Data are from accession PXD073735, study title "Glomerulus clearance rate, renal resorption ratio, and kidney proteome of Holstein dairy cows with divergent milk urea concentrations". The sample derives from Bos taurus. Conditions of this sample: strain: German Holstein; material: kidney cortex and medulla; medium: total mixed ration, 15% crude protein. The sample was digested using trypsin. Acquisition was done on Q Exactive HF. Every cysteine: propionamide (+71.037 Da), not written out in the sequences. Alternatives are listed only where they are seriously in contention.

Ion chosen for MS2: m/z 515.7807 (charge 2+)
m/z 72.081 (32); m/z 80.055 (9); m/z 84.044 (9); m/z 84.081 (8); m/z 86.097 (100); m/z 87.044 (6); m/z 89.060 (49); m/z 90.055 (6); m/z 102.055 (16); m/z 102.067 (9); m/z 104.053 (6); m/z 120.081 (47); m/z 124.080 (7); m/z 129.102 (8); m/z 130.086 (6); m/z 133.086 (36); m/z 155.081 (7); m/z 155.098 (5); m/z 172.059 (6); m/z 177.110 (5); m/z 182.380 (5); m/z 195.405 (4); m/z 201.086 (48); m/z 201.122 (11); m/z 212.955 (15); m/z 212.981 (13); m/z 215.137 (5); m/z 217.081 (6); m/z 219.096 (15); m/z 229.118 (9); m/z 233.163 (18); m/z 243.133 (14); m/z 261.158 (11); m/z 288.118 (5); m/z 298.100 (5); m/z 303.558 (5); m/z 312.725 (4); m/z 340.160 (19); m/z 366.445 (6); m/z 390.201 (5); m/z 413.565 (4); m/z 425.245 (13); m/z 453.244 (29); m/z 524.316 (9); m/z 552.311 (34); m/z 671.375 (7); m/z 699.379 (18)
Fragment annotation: 90.055 y1 +A; 219.096 y2 +E; 155.081 b2 +PG; 340.160 b5 +GGA; 453.244 b6 +L; 552.311 b7 +V; 699.379 b8 +F; 201.086 y2-H2O; 425.245 a6; 524.316 a7; 215.137 LE-CO internal; 233.163 FL-CO internal; 243.133 LE internal; 261.158 FL internal; 390.201 FLE internal; 72.081 V immonium; 84.044 E-H2O immonium; 86.097 L/I immonium; 102.055 E immonium; 120.081 F immonium
ID: PGGGALVFLEA
Confidence: 99%
Alternative assignments: nothing close
Modifications: none | Formula: C48H75N11O14 | Monoisotopic mass: 1029.5495 Da | Error: -2.6 ppm | Backbone bonds with an ion: 7 of 10 | Source protein: N-acetylgalactosamine kinase (GALK2, A0AAA9SZH8) | Taxon: Bos taurus | Precursor neutral mass: 1029.547 Da